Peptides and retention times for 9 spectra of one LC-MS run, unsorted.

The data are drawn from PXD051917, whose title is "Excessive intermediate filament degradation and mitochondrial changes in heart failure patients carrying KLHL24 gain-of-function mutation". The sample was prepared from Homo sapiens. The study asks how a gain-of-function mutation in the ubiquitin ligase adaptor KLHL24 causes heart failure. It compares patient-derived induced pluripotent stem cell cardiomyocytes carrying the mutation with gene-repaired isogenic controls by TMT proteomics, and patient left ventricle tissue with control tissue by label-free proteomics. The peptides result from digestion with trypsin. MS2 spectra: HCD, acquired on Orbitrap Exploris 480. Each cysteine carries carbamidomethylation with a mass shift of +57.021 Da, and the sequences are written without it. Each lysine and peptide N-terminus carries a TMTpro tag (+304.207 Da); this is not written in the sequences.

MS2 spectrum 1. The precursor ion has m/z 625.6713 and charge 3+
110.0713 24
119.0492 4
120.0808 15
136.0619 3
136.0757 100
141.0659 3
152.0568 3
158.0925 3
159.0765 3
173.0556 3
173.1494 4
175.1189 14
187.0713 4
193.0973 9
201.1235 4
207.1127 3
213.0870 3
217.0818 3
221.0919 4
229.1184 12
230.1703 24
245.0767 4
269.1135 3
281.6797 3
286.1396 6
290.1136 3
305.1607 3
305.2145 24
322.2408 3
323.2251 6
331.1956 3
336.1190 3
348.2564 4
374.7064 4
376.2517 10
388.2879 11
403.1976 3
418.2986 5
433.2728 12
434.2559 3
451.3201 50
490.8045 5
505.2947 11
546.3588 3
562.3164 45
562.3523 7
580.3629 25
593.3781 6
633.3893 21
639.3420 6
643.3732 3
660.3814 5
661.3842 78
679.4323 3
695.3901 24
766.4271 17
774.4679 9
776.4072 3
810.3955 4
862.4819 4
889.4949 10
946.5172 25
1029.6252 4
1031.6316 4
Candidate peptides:
#1 AEGVIDGYADEK 99%
Fragment annotation: 451.3201 -> y(1), 580.3629 -> y(2), 695.3901 -> y(3), 766.4271 -> y(4), 376.2517 -> b(1), 505.2947 -> b(2), 562.3164 -> b(3), 661.3842 -> b(4), 774.4679 -> b(5), 889.4949 -> b(6), 946.5172 -> b(7), 562.3523 -> y(2)-H2O, 281.6797 -> y(2)-H2O++, 643.3732 -> b(4)-H2O, 348.2564 -> a(1), 633.3893 -> a(4), 159.0765 -> internal EG-CO, 173.0556 -> internal DG, 187.0713 -> internal EG, 193.0973 -> internal GY-CO, 201.1235 -> internal ID-CO, 217.0818 -> internal DE-CO, 221.0919 -> internal GY, 229.1184 -> internal ID, 245.0767 -> internal DE, 286.1396 -> internal EGV, 336.1190 -> internal DGY, 136.0757 -> imm Y, 305.2145 -> tag ion
RT (min): 85.8

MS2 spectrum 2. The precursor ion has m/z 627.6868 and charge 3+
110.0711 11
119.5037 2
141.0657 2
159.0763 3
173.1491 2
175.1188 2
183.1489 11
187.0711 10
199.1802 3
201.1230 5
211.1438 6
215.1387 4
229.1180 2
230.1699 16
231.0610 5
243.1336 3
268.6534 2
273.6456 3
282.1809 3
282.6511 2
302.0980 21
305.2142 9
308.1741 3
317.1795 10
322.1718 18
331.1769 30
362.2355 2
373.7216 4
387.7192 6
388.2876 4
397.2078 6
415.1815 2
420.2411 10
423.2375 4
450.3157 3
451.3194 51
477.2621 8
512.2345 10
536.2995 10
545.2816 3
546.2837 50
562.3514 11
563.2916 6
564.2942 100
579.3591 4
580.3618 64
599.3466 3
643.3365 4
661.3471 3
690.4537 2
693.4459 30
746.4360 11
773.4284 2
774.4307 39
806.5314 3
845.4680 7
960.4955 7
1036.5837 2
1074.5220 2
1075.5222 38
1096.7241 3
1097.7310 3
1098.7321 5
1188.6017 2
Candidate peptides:
#1 DGSPIADDLLEK 99%
Fragment annotation: 451.3194 -> y(1), 580.3618 -> y(2), 693.4459 -> y(3), 806.5314 -> y(4), 1036.5837 -> y(6), 420.2411 -> b(1), 477.2621 -> b(2), 564.2942 -> b(3), 661.3471 -> b(4), 774.4307 -> b(5), 845.4680 -> b(6), 960.4955 -> b(7), 1075.5222 -> b(8), 1188.6017 -> b(9), 562.3514 -> y(2)-H2O, 546.2837 -> b(3)-H2O, 643.3365 -> b(4)-H2O, 536.2995 -> a(3), 746.4360 -> a(5), 159.0763 -> internal AD-CO, 183.1489 -> internal PI-CO, 187.0711 -> internal AD, 201.1230 -> internal DL-CO, 211.1438 -> internal PI, 215.1387 -> internal LE-CO, 229.1180 -> internal DL, 231.0610 -> internal DD, 243.1336 -> internal LE, 282.1809 -> internal PIA, 302.0980 -> internal ADD, 397.2078 -> internal PIAD, 415.1815 -> internal IADD, 512.2345 -> internal PIADD, 305.2142 -> tag ion
RT (min): 103.3

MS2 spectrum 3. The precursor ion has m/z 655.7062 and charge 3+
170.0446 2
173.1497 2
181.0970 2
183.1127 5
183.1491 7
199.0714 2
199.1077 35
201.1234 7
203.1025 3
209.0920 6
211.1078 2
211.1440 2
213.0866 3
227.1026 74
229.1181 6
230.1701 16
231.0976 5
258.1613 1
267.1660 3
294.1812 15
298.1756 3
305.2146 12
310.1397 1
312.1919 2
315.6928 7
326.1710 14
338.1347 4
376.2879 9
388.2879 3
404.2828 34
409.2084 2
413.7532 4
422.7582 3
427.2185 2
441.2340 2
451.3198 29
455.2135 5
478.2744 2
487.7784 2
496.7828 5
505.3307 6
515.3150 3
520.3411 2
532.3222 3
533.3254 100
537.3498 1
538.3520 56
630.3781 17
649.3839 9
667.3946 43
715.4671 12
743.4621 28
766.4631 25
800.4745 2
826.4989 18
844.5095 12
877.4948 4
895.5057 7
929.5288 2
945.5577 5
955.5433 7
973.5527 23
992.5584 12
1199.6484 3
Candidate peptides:
#1 VEPITEPEVESK 99%
Fragment annotation: 451.3198 -> y(1), 538.3520 -> y(2), 667.3946 -> y(3), 766.4631 -> y(4), 895.5057 -> y(5), 992.5584 -> y(6), 496.7828 -> y(6)++, 404.2828 -> b(1), 533.3254 -> b(2), 630.3781 -> b(3), 743.4621 -> b(4), 844.5095 -> b(5), 973.5527 -> b(6), 1199.6484 -> b(8), 520.3411 -> y(2)-H2O, 649.3839 -> y(3)-H2O, 877.4948 -> y(5)-H2O, 487.7784 -> y(6)-H2O++, 515.3150 -> b(2)-H2O, 826.4989 -> b(5)-H2O, 955.5433 -> b(6)-H2O, 376.2879 -> a(1), 505.3307 -> a(2), 715.4671 -> a(4), 945.5577 -> a(6), 183.1491 -> internal PI-CO, 199.1077 -> internal EP-CO, 201.1234 -> internal EV-CO, 203.1025 -> internal TE-CO, 209.0920 -> internal EP-H2O, 211.1078 -> internal EV-H2O, 211.1440 -> internal PI, 213.0866 -> internal TE-H2O, 227.1026 -> internal EP, 229.1181 -> internal EV, 231.0976 -> internal TE, 294.1812 -> internal PIT-H2O, 312.1919 -> internal PIT, 326.1710 -> internal PEV, 441.2340 -> internal EPIT, 455.2135 -> internal EPEV, 305.2146 -> tag ion
RT (min): 87.3

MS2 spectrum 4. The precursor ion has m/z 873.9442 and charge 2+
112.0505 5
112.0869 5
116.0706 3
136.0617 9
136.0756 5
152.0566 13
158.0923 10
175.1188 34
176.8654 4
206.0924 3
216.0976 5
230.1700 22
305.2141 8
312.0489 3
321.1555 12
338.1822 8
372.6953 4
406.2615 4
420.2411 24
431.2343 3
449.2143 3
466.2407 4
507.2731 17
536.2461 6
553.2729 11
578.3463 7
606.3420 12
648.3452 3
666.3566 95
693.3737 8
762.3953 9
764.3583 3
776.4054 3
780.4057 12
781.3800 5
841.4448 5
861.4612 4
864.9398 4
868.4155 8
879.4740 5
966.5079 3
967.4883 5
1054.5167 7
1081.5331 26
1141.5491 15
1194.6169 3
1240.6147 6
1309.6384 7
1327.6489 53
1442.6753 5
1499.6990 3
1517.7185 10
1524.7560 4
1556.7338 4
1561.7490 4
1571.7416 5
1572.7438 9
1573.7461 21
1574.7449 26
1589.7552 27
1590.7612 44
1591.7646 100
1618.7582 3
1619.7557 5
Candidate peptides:
#1 DSVSSVSDISQYR 99%
Fragment annotation: 175.1188 -> y(1), 338.1822 -> y(2), 466.2407 -> y(3), 553.2729 -> y(4), 666.3566 -> y(5), 781.3800 -> y(6), 868.4155 -> y(7), 967.4883 -> y(8), 1054.5167 -> y(9), 1141.5491 -> y(10), 1240.6147 -> y(11), 1327.6489 -> y(12), 420.2411 -> b(1), 507.2731 -> b(2), 606.3420 -> b(3), 693.3737 -> b(4), 780.4057 -> b(5), 879.4740 -> b(6), 966.5079 -> b(7), 1081.5331 -> b(8), 1194.6169 -> b(9), 158.0923 -> y(1)-NH3, 321.1555 -> y(2)-NH3, 449.2143 -> y(3)-NH3, 536.2461 -> y(4)-NH3, 648.3452 -> y(5)-H2O, 764.3583 -> y(6)-NH3, 1309.6384 -> y(12)-H2O, 762.3953 -> b(5)-H2O, 861.4612 -> b(6)-H2O, 578.3463 -> a(3), 864.9398 -> precursor-H2O++, 216.0976 -> internal SQ, 112.0869 -> imm R-NH3, 136.0756 -> imm Y, 305.2141 -> tag ion
RT (min): 78.1

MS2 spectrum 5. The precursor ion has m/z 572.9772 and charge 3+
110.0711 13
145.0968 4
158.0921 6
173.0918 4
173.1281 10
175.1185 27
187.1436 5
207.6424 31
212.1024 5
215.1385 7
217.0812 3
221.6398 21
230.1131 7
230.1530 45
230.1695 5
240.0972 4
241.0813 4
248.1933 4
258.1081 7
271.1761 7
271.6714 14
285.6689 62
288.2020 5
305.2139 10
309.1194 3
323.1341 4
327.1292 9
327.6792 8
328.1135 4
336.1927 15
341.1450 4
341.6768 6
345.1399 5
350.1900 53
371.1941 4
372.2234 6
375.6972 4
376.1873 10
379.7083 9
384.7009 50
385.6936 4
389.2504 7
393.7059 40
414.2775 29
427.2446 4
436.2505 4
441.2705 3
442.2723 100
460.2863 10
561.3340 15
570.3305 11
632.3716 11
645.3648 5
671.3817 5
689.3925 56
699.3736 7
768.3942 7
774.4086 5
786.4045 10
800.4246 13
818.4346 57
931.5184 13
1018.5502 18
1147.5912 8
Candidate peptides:
#1 HQESIEGATATLR 99%
Fragment annotation: 175.1185 -> y(1), 288.2020 -> y(2), 389.2504 -> y(3), 460.2863 -> y(4), 561.3340 -> y(5), 632.3716 -> y(6), 689.3925 -> y(7), 818.4346 -> y(8), 931.5184 -> y(9), 1018.5502 -> y(10), 1147.5912 -> y(11), 442.2723 -> b(1), 221.6398 -> b(1)++, 570.3305 -> b(2), 285.6689 -> b(2)++, 699.3736 -> b(3), 350.1900 -> b(3)++, 786.4045 -> b(4), 393.7059 -> b(4)++, 158.0921 -> y(1)-NH3, 271.1761 -> y(2)-NH3, 372.2234 -> y(3)-NH3, 336.1927 -> y(7)-H2O++, 800.4246 -> y(8)-H2O, 341.6768 -> b(3)-NH3++, 768.3942 -> b(4)-H2O, 384.7009 -> b(4)-H2O++, 414.2775 -> a(1), 671.3817 -> a(3), 145.0968 -> internal AT-CO, 173.0918 -> internal AT, 187.1436 -> internal TL-CO, 212.1024 -> internal GAT-H2O, 215.1385 -> internal TL, 217.0812 -> internal ES, 230.1131 -> internal GAT, 240.0972 -> internal QE-H2O, 258.1081 -> internal QE, 327.1292 -> internal QES-H2O, 345.1399 -> internal QES, 371.1941 -> internal IEGA, 110.0711 -> imm H, 305.2139 -> tag ion
RT (min): 63.4

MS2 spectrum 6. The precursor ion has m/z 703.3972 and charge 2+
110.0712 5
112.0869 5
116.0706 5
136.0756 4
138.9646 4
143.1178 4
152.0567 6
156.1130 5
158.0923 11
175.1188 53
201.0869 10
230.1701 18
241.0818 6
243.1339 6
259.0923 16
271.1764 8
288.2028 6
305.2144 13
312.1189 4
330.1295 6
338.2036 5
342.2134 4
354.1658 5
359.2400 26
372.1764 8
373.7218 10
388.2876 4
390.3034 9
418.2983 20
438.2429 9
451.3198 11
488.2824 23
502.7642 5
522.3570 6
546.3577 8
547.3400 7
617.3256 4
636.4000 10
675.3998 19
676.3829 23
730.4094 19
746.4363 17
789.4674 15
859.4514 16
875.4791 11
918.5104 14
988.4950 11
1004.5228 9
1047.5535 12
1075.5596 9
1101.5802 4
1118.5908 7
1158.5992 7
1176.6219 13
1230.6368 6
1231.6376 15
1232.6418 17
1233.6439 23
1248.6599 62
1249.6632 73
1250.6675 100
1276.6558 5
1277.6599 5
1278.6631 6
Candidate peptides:
#1 IEELEEALR 99%
Fragment annotation: 175.1188 -> y(1), 288.2028 -> y(2), 359.2400 -> y(3), 488.2824 -> y(4), 617.3256 -> y(5), 730.4094 -> y(6), 859.4514 -> y(7), 988.4950 -> y(8), 418.2983 -> b(1), 547.3400 -> b(2), 676.3829 -> b(3), 789.4674 -> b(4), 918.5104 -> b(5), 1047.5535 -> b(6), 1118.5908 -> b(7), 158.0923 -> y(1)-NH3, 271.1764 -> y(2)-NH3, 342.2134 -> y(3)-NH3, 390.3034 -> a(1), 312.1189 -> internal EEA-H2O, 330.1295 -> internal EEA, 354.1658 -> internal EEL-H2O, 372.1764 -> internal EEL, 112.0869 -> imm R-NH3, 305.2144 -> tag ion
Likely interfering peptide: LQEAEEAVEAVNAK/3 at m/z 703.73, with 451.3198 -> y(1), 522.3570 -> y(2), 546.3577 -> b(2), 636.4000 -> y(3), 675.3998 -> b(3), 746.4363 -> b(4), 875.4791 -> b(5), 1004.5228 -> b(6), 1075.5596 -> b(7)
RT (min): 110.1

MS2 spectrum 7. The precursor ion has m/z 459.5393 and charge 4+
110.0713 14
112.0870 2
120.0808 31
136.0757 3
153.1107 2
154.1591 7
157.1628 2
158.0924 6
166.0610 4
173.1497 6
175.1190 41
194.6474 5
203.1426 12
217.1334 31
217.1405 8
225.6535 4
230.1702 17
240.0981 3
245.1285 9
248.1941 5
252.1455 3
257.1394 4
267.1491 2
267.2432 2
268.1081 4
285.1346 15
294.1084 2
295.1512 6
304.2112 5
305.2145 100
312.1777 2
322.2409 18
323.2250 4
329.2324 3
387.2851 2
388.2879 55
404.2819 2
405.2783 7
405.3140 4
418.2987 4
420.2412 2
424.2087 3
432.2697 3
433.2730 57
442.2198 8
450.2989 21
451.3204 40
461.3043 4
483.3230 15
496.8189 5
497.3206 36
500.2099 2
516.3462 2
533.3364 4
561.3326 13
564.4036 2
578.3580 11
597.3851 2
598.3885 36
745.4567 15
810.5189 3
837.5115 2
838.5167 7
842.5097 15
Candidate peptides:
#1 QQKPFFK 99%
Fragment annotation: 451.3204 -> y(1), 598.3885 -> y(2), 745.4567 -> y(3), 842.5097 -> y(4), 433.2730 -> b(1), 561.3326 -> b(2), 497.3206 -> b(3)++, 405.2783 -> a(1), 533.3364 -> a(2), 120.0808 -> imm F, 305.2145 -> tag ion
RT (min): 84.0

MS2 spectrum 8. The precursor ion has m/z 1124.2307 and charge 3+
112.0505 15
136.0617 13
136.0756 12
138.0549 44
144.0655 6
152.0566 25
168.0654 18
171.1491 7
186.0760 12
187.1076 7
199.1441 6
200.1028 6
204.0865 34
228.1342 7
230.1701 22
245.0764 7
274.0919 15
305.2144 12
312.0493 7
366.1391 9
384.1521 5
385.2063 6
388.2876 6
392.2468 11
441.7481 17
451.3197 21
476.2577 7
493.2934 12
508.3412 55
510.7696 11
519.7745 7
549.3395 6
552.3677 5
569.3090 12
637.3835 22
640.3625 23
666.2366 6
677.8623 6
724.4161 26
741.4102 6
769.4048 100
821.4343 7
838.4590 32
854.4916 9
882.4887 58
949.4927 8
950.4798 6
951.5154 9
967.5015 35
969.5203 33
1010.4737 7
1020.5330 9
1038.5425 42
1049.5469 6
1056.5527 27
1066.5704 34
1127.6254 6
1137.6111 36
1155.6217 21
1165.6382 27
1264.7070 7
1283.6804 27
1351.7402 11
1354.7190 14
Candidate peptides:
#1 STFEISSVQASDEGNYSVVVENSEGK 99%
Fragment annotation: 451.3197 -> y(1), 508.3412 -> y(2), 637.3835 -> y(3), 724.4161 -> y(4), 838.4590 -> y(5), 967.5015 -> y(6), 1066.5704 -> y(7), 1165.6382 -> y(8), 1264.7070 -> y(9), 1351.7402 -> y(10), 392.2468 -> b(1), 493.2934 -> b(2), 640.3625 -> b(3), 769.4048 -> b(4), 882.4887 -> b(5), 969.5203 -> b(6), 1056.5527 -> b(7), 1155.6217 -> b(8), 1283.6804 -> b(9), 1354.7190 -> b(10), 821.4343 -> y(5)-NH3, 949.4927 -> y(6)-H2O, 950.4798 -> y(6)-NH3, 1049.5469 -> y(7)-NH3, 951.5154 -> b(6)-H2O, 1038.5425 -> b(7)-H2O, 1137.6111 -> b(8)-H2O, 741.4102 -> a(4), 854.4916 -> a(5), 1127.6254 -> a(8), 171.1491 -> internal VV-CO, 187.1076 -> internal SV, 199.1441 -> internal VV, 200.1028 -> internal QA, 228.1342 -> internal VQ, 245.0764 -> internal DE, 136.0756 -> imm Y, 305.2144 -> tag ion
RT (min): 102.1

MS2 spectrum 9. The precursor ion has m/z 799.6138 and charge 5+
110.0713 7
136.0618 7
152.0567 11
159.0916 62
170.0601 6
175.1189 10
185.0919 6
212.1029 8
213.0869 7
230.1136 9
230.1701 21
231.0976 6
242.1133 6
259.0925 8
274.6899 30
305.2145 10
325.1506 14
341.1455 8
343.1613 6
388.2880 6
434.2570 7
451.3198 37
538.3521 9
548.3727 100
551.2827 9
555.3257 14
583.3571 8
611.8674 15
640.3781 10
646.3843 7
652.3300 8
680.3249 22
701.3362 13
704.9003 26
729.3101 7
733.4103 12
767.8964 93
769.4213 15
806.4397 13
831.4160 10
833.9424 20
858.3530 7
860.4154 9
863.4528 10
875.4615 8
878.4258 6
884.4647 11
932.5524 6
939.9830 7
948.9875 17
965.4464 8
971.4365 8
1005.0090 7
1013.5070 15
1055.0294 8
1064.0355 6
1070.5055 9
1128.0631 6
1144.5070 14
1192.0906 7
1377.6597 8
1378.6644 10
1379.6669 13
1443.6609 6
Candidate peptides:
#1 EKQDLGEEETEETQQPPLGGEEPTWPK 99%
Fragment annotation: 451.3198 -> y(1), 548.3727 -> y(2), 274.6899 -> y(2)++, 932.5524 -> y(5), 806.4397 -> y(12)++, 434.2570 -> b(1), 555.3257 -> b(4)++, 611.8674 -> b(5)++, 640.3781 -> b(6)++, 704.9003 -> b(7)++, 769.4213 -> b(8)++, 833.9424 -> b(9)++, 884.4647 -> b(10)++, 948.9875 -> b(11)++, 1013.5070 -> b(12)++, 1064.0355 -> b(13)++, 1128.0631 -> b(14)++, 1192.0906 -> b(15)++, 1377.6597 -> y(22)-H2O++, 875.4615 -> b(10)-H2O++, 939.9830 -> b(11)-H2O++, 1055.0294 -> b(13)-H2O++, 212.1029 -> internal TQ-H2O, 213.0869 -> internal ET-H2O, 230.1136 -> internal TQ, 231.0976 -> internal ET, 259.0925 -> internal EE, 551.2827 -> internal PPLGGE, 159.0916 -> imm W, 305.2145 -> tag ion
RT (min): 96.0